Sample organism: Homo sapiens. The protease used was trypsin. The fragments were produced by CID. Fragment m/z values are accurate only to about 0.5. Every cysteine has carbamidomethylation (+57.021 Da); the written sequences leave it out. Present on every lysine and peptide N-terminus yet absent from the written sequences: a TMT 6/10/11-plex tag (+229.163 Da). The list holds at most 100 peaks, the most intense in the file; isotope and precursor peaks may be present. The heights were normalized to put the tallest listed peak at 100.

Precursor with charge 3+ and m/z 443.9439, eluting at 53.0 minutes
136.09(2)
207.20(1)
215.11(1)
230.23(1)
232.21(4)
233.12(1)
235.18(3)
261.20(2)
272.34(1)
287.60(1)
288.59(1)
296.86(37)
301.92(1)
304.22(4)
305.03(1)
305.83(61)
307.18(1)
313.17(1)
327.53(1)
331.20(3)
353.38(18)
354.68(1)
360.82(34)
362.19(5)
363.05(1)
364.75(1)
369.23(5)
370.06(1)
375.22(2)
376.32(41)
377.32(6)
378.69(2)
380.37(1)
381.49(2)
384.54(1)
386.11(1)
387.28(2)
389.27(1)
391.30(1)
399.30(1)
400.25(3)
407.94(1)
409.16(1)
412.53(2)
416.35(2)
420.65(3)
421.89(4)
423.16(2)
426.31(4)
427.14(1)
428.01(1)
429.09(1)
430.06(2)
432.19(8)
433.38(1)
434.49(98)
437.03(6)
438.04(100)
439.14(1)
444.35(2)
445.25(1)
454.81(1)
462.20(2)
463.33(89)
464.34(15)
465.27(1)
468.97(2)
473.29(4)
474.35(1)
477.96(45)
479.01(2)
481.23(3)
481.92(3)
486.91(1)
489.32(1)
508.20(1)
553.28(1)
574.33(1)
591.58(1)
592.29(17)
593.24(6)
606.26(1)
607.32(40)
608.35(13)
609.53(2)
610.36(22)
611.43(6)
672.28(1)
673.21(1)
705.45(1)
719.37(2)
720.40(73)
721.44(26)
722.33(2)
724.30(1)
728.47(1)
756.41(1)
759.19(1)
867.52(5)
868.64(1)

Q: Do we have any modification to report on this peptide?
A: No, there is none to report.

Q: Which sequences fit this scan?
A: TIYLFSK
Assignment confidence: firm
Could also be: n/a

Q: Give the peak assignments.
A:
mz,ion
438.04,parent-H2O+++
434.49,b5++
463.33,y2
720.40,b4
305.83,y3++
477.96,b6++
376.32,y1
607.32,b3
360.82,b4++
721.44,b4 iso1
610.36,y3
353.38,y4-H2O++
592.29,y3-H2O
464.34,y2 iso1
608.35,b3 iso1
593.24,y3-H2O iso1
611.43,y3 iso1
377.32,y1 iso1
362.19,y4++
867.52,b5
232.21,y2++
426.31,b2-H2O
331.20,b1
416.35,a2
427.14,b2-H2O iso1
868.64,b5 iso1

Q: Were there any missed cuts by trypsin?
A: No site was missed.